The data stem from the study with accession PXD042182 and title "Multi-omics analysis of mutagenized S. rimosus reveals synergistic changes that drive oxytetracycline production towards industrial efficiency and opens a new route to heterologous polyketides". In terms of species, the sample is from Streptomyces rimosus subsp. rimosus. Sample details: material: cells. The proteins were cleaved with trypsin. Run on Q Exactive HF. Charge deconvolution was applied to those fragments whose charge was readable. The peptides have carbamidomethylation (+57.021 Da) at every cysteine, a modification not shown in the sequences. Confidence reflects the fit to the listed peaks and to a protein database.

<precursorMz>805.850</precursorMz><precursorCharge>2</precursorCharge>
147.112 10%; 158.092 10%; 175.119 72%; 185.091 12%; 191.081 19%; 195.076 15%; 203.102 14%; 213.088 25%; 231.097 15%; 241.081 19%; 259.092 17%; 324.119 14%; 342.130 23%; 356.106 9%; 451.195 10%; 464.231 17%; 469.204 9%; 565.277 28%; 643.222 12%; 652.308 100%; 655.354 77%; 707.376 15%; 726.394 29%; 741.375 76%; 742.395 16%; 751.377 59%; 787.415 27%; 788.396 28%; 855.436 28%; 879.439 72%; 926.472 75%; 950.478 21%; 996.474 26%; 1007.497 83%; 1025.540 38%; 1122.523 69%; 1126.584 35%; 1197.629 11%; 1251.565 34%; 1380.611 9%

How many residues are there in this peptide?
15 amino acid residues.

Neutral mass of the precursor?
In daltons, 1609.685, from (m/z − 1.00728) × 2.

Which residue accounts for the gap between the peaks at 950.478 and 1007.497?
Difference 57.019, in line with glycine (G) (residue mass 57.021).

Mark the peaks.
- 175.119: y1 +R
- 464.231: y4 +GTM
- 565.277: y5 +T
- 652.308: y6 +S
- 751.377: y7 +V
- 879.439: y8 +Q
- 950.478: y9 +A
- 1007.497: y10 +G
- 1122.523: y11 +D
- 1251.565: y12 +E
- 1380.611: y13 +E
- 231.097: b2 +ET
- 158.092: y1-NH3
- 213.088: b2-H2O
- 342.130: b3-H2O
- 643.222: b6-H2O
- 203.102: a2
- 241.081: EE-H2O internal
- 259.092: EE internal

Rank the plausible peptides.
ETEEDGAQVSTGTMR, probability 99%

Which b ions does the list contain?
b2.

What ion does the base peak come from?
m/z 652.308 is due to y6, that is, the last 6 residues (STGTMR), charge 1+.